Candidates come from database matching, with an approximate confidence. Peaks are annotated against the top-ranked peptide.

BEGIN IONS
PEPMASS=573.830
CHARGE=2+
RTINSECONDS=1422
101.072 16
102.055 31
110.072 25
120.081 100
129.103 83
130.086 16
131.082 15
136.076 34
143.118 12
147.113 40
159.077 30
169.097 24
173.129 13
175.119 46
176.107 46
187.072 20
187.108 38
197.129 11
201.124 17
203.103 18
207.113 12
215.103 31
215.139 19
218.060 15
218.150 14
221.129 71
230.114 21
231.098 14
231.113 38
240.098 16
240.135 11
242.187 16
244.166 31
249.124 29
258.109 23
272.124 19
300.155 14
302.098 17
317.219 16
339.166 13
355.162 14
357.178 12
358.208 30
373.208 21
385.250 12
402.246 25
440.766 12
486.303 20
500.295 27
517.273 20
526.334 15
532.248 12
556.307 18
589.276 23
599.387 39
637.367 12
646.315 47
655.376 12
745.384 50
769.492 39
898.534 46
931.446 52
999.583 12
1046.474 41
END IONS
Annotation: Imm-E at 102.055 | Imm-F at 120.081 | y1-H2O at 129.103 | y1-NH3 at 130.086 | y1 at 147.113 | a2 at 221.129 | b2-H2O at 231.113 | y2 at 244.166 | b2 at 249.124 | internal-EGI at 300.155 | y3 at 358.208 | y7++ at 385.250 | y8-H2O++ at 440.766 | y4 at 486.303 | y9++ at 500.295 | y5 at 599.387 | y7 at 769.492 | y8 at 898.534 | y9 at 999.583
Possible sequences:
1. FTEGILKNPK, probability 0.99
Chemical formula: C53H87N13O15
Calculated monoisotopic mass: 1145.6445 Da
Cleavages seen: 8 of 9
Source protein: Hsc70-interacting protein-like isoform X1 (LOC116288312, A0A6P8H644)
Protein positions: 147-156
Measured neutral mass: 1145.645 Da
Termini: one end was not made by the enzyme
Residues whose order the peaks leave open: G4-I5

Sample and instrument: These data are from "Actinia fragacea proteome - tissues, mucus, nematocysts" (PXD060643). Species: Actinia fragacea. The sample: extract: SDT buffer protein extract, trypsin digest. Protease for the digest: trypsin. The fragmentation method was HCD, and the measurements were made on Q Exactive HF.